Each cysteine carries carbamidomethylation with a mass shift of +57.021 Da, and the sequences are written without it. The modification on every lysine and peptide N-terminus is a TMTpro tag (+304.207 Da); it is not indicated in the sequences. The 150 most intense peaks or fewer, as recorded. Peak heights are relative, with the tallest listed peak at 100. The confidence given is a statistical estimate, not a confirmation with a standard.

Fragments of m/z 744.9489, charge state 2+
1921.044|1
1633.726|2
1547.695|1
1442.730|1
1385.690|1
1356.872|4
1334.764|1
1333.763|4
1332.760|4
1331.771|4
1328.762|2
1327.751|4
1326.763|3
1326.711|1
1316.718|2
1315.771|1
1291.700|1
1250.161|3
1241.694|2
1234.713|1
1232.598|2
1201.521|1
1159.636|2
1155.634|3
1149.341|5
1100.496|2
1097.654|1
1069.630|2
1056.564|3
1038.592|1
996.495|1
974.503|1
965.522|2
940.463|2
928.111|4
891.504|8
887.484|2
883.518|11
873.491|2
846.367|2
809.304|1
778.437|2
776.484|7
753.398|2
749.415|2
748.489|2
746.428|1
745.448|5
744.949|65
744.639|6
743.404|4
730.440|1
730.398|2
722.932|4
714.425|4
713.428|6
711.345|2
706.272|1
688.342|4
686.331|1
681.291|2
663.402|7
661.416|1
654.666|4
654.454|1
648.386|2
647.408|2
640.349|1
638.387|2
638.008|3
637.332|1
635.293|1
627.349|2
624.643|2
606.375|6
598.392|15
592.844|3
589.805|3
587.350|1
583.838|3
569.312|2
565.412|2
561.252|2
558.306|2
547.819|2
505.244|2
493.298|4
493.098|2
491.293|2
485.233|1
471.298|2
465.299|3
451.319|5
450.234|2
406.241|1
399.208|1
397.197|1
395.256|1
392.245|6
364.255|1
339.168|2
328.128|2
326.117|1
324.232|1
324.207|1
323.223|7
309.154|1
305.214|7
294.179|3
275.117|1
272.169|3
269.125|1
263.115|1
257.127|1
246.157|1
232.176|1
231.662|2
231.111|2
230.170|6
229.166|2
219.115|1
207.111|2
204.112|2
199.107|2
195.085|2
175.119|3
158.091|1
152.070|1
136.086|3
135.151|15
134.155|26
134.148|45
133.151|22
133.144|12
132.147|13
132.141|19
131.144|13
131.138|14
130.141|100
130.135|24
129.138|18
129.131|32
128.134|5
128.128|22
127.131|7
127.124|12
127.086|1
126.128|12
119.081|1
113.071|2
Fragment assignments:
tag reporter: 130.141
precursor++: 744.949
tag reporter: 134.148
tag reporter: 129.131
tag reporter: 134.155
tag reporter: 130.135
tag reporter: 128.128
tag reporter: 133.151
tag reporter: 132.141
tag reporter: 129.138
y2: 598.392
tag reporter: 135.151
tag reporter: 131.138
tag reporter: 131.144
tag reporter: 132.147
tag reporter: 126.128
tag reporter: 127.124
tag reporter: 133.144
y5: 883.518
b6: 891.504
b4: 663.402
b5: 776.484
tag reporter: 127.131
cleaved tag: 305.214
y3: 713.428
b1: 392.245
b3: 606.375
y1: 451.319
tag reporter: 128.134
precursor++ iso1: 745.448
y3 iso1: 714.425
b2: 493.298
a2: 465.299
a5: 748.489
b6-H2O: 873.491
b7: 1038.592
a1: 364.255
y7: 1097.654
Putative peptide: STIGIDFK, firm
Modifications: only the fixed ones
Calculated monoisotopic mass: 1487.8845 Da
Intensity explained: 71%
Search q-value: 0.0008
Neutral mass: 1487.883 Da
Specificity: one end was not made by the enzyme
Residues whose order the peaks leave open: none

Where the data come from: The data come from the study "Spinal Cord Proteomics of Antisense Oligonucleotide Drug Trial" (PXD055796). The biological material was derived from Homo sapiens. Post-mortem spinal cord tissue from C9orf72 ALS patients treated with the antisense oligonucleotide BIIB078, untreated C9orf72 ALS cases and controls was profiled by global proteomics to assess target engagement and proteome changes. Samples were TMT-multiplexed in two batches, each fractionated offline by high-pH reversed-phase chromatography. Conditions of this sample: run type: fraction series; material: spinal cord tissue; extract: high-pH reversed-phase peptide fraction; fraction: 06. The enzyme used for digestion was trypsin. MS instrument: Orbitrap Astral | fragmentation: HCD.